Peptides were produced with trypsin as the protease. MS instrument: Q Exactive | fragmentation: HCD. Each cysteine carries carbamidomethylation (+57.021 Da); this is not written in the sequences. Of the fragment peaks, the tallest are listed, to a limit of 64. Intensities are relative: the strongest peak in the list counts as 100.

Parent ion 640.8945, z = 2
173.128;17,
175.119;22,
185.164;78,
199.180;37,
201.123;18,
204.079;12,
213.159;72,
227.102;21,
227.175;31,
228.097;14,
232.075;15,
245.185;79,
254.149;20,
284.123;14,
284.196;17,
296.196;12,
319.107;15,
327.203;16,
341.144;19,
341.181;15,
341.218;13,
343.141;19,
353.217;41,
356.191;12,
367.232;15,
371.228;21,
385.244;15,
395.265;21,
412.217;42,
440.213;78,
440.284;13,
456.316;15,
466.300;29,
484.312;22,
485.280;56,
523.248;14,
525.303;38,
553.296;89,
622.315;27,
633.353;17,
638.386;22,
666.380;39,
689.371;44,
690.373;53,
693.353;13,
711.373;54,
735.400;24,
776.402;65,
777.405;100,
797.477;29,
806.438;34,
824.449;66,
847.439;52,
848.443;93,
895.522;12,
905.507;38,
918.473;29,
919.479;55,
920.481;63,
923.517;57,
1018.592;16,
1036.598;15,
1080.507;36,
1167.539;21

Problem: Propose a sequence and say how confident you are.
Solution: LVASLPEGGVLLL, 99%

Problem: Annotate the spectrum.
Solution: 185.164: a(2); 213.159: b(2); 227.175: y(2)-H2O; 245.185: y(2); 284.123: internal-PEG; 284.196: b(3); 327.203: internal-GGVL; 341.144: internal-PEGG; 353.217: b(4)-H2O; 371.228: b(4); 440.213: internal-PEGGV; 456.316: a(5); 466.300: b(5)-H2O; 484.312: b(5); 553.296: internal-PEGGVL; 797.477: y(8); 806.438: b(9)-H2O; 824.449: b(9); 895.522: a(10); 905.507: b(10)-H2O; 923.517: b(10); 1018.592: b(11)-H2O; 1036.598: b(11)